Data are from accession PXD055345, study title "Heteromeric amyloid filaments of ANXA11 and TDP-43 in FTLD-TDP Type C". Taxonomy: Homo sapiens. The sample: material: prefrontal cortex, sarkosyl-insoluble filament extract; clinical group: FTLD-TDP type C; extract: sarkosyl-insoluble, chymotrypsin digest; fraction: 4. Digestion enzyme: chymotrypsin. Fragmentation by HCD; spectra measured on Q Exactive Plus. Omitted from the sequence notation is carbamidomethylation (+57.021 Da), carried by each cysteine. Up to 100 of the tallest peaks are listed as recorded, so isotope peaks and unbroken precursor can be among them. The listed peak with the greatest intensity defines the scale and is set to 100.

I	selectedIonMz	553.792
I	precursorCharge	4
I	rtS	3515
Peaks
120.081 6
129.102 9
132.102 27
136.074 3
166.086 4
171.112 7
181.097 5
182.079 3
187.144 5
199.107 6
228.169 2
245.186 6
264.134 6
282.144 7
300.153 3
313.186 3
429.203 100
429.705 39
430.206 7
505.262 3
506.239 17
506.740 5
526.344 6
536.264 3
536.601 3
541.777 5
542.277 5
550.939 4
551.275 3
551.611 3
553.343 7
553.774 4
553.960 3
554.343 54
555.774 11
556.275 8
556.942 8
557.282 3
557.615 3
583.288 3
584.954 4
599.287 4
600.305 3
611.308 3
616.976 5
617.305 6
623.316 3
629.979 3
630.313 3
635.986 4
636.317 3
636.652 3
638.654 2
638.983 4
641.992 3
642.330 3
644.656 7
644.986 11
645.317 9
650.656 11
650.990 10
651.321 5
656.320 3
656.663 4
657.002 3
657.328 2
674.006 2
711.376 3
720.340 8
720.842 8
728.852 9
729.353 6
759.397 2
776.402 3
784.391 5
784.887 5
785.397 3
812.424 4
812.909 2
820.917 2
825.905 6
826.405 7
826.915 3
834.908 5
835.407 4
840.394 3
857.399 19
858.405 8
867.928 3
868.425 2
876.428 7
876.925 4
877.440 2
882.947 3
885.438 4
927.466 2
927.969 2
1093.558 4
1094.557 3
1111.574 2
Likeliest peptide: RRWEGGDPGVSNQKTPTTIL [99%]
Elemental formula: C95H154N30O31 | Calculated mass: 2211.1396 Da | Share of listed intensity explained: 52% | Cleavages seen: 10 of 19 | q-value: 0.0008 | Source protein: Heat shock 70 kDa protein 12A (HSPA12A, O43301) | Position in protein: 85-104 | Neutral mass: 2211.139 Da | Residues whose order the peaks leave open: R1-D7, P8-G9, P16-T18
What each peak is:
132.102: y1
171.112: int(TP-CO)
181.097: int(TP-H2O)
199.107: int(TP)
245.186: y2
282.144: int(TPT-H2O)
300.153: int(TPT)
429.203: b7^2+
429.705: b7^2+ isotope
430.206: b7^2+ 2nd isotope
506.239: b9^2+
506.740: b9^2+ isotope
555.774: b10^2+
556.275: b10^2+ isotope
556.942: b15^3+
557.282: b15^3+ isotope
557.615: b15^3+ 2nd isotope
599.287: b11^2+
611.308: b4-NH3
656.320: b12^2+
656.663: b18^3+
657.002: b18^3+ isotope
720.340: b13^2+
720.842: b13^2+ isotope
784.391: b14^2+
784.887: b14^2+ isotope
825.905: b15-H2O^2+
826.405: b15-NH3^2+
834.908: b15^2+
835.407: b15^2+ isotope
857.399: b7
858.405: b7 isotope